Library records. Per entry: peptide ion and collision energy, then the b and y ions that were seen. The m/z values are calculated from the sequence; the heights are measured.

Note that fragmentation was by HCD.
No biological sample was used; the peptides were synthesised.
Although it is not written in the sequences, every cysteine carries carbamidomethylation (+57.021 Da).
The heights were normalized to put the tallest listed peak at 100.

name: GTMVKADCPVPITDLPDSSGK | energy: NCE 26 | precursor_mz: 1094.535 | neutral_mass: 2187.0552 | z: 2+
mass           Intensity [%]  label
--------------------------------------------
204.1343       4              y2
290.1169       14             b3
291.1663       8              y3
378.1983       27             y4
389.1853       27             b4
517.2803       3              b5
588.3174       20             b6
590.2780       69             y6
703.3444       91             b7
703.3621       91             y7
818.3890       11             y8
863.3750       43             b8
900.4459       36             y17²⁺
919.4367       34             y9
949.9800       10             y18²⁺
960.4277       2              b9
1015.5003      10             y19²⁺
1021.4821      4              b20²⁺
1059.4962      76             b10
1129.5735      100            y11
1269.6329      22             b12
1325.6947      42             y13
1485.7076      42             b14
1485.7253      42             y14
1598.7916      15             b15
1600.7523      8              y15
1671.7894      11             y16
//

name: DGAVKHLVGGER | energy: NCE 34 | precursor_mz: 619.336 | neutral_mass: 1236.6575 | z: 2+
mass           Intensity [%]  label
--------------------------------------------
173.0557       13             b2
175.1190       45             y1
244.0928       72             b3
304.1616       4              y2
343.1612       12             b4
361.1830       3              y3
384.2116       27             y7²⁺
418.2045       24             y4
448.2591       26             y8²⁺
497.7932       15             y9²⁺
517.2729       32             y5
533.3118       5              y10²⁺
561.8226       39             y11²⁺
608.3151       2              b6
630.3569       49             y6
721.3992       8              b7
767.4158       100            y7
820.4676       5              b8
895.5108       37             y8
994.5792       5              y9
//

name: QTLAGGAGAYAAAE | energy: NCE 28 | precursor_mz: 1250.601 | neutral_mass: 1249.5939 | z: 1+
mass           Intensity [%]  label
--------------------------------------------
230.1135       26             b2
414.2347       17             b4
471.2562       28             b5
524.2351       28             y5
528.2776       19             b6
599.3148       61             b7
656.3362       35             b8
727.3734       100            b9
837.3737       30             y10
890.4366       69             b10
961.4738       67             b11
1032.5109      65             b12
1103.5480      58             b13
//

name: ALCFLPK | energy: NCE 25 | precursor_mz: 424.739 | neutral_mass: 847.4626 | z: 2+
mass           Intensity [%]  label
--------------------------------------------
147.1128       4              y1
185.1284       23             b2
244.1656       40             y2
332.6780       14             y5²⁺
345.1591       6              b3
357.2496       6              y3
389.2200       11             y6²⁺
492.2275       3              b4
504.3181       16             y4
605.3116       1              b5
664.3487       100            y5
702.3643       1              b6
777.4327       8              y6
//

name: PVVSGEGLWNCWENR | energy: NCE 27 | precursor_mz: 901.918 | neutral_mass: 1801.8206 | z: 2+
mass           Intensity [%]  label
--------------------------------------------
175.1190       8              y1
197.1284       100            b2
289.1619       21             y2
296.1969       52             b3
383.2289       24             b4
418.2045       19             y3
440.2504       9              b5
569.2930       31             b6
604.2838       19             y4
626.3144       12             b7
710.8068       6              y11²⁺
739.3985       28             b8
754.3228       9              y12²⁺
764.3145       26             y5
803.8570       28             y13²⁺
853.3912       1              y14²⁺
878.3574       63             y6
925.4778       13             b9
1039.5208      8              b10
1064.4366      86             y7
1177.5208      18             y8
1199.5514      4              b11
1234.5422      60             y9
1363.5848      14             y10
1420.6062      32             y11
1507.6383      52             y12
1514.6732      2              b13
1606.7067      26             y13
1705.7751      2              y14
//

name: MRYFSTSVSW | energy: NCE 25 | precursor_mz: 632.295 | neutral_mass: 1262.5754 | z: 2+
mass           Intensity [%]  label
--------------------------------------------
205.0972       53             y1
288.1489       2              b2
292.1292       100            y2
391.1976       3              y3
437.1998       2              b7²⁺
451.2122       1              b3
478.2296       2              y4
486.7340       2              b8²⁺
530.2501       11             b9²⁺
579.2773       1              y5
598.2806       6              b4
666.3093       1              y6
685.3126       4              b5
786.3604       8              b6
873.3923       21             b7
972.4608       96             b8
1059.4928      60             b9
//

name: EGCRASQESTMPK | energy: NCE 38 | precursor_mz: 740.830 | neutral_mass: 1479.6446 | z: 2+
mass           Intensity [%]  label
--------------------------------------------
147.1128       19             y1
244.1656       100            y2
375.2061       9              y3
395.1690       4              b7²⁺
459.6903       5              b8²⁺
503.2031       4              b4
503.2064       4              b9²⁺
789.3308       8              b7
918.3734       14             b8
1005.4055      7              b9
1106.4531      21             b10
1237.4937      29             b11
//

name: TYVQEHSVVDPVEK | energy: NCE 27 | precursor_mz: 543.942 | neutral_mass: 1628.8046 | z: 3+
mass           Intensity [%]  label
--------------------------------------------
147.1128       2              y1
236.6419       1              y4²⁺
265.1183       21             b2
276.1554       5              y2
364.1867       2              b3
375.2238       1              y3
379.6770       1              b6²⁺
423.1931       1              b7²⁺
472.2766       28             y4
472.7273       1              b8²⁺
505.2693       5              y9²⁺
522.2615       1              b9²⁺
569.7906       4              y10²⁺
579.7749       1              b10²⁺
587.3035       4              y5
628.3013       1              b11²⁺
633.8199       12             y11²⁺
683.3541       100            y12²⁺
686.3719       6              y6
764.8857       15             y13²⁺
785.4404       3              y7
845.3788       1              b7
872.4724       6              y8
944.4472       1              b8
1009.5313      3              y9
1138.5739      2              y10
1158.5426      1              b10
//

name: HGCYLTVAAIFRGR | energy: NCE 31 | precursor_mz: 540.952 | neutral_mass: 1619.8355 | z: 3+
mass           Intensity [%]  label
--------------------------------------------
175.1190       8              y1
195.0876       19             b2
355.1183       2              b3
366.6603       2              b6²⁺
445.2720       2              y8²⁺
451.7131       2              b8²⁺
495.7958       5              y9²⁺
518.1816       3              b4
552.3378       9              y10²⁺
633.8695       16             y11²⁺
713.8848       39             y12²⁺
732.3134       3              b6
742.3956       100            y13²⁺
790.4683       3              y7
//

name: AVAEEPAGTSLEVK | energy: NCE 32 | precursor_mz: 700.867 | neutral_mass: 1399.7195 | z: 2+
mass           Intensity [%]  label
--------------------------------------------
147.1128       15             y1
171.1128       35             b2
242.1499       26             b3
246.1812       5              y2
371.1925       13             b4
451.2531       20             y9²⁺
488.3079       6              y4
575.3399       6              y5
733.4091       14             y7
804.4462       7              y8
901.4989       100            y9
1030.5415      16             y10
1159.5841      9              y11
1230.6212      17             y12
//

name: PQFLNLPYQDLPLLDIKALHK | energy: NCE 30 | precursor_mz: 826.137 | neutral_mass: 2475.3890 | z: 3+
mass           Intensity [%]  label
--------------------------------------------
147.1128       6              y1
226.1186       46             b2
284.1717       14             y2
355.2396       3              y6²⁺
373.1870       31             b3
397.2558       5              y3
468.2929       11             y4
469.2951       7              y8²⁺
486.2711       19             b4
525.8372       2              y9²⁺
574.3635       57             y10²⁺
596.3879       11             y5
600.3140       26             b5
630.9055       9              y11²⁺
688.4190       2              y12²⁺
709.4719       14             y6
713.3981       75             b6
752.4483       7              y13²⁺
810.4509       4              b7
824.4988       24             y7
882.5063       57             y15²⁺
937.5829       19             y8
939.0484       18             y16²⁺
973.5142       8              b8
996.0698       9              y17²⁺
1040.5775      2              b18²⁺
1050.6670      11             y9
1052.6119      8              y18²⁺
1101.5728      4              b9
1126.1461      16             y19²⁺
1147.7197      100            y10
1216.5997      33             b10
1260.8038      8              y11
1329.6837      16             b11
1375.8308      10             y12
1426.7366      1              b12
1503.8893      3              y13
1539.8206      2              b13
1764.0055      5              y15
//

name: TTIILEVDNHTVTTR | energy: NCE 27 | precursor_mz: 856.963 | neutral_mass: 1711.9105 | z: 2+
mass           Intensity [%]  label
--------------------------------------------
175.1190       13             y1
203.1026       17             b2
316.1867       61             b3
377.2143       27             y3
429.2708       47             b4
476.2827       6              y4
521.7675       5              y9²⁺
542.3548       13             b5
577.3304       14             y5
586.2888       5              y10²⁺
642.8307       42             y11²⁺
671.3974       7              b6
699.3728       55             y12²⁺
714.3893       20             y6
755.9149       37             y13²⁺
828.4323       31             y7
943.4592       56             y8
1042.5276      67             y9
1136.5946      7              b10
1171.5702      84             y10
1237.6423      4              b11
1284.6543      100            y11
1336.7107      7              b12
1397.7383      32             y12
//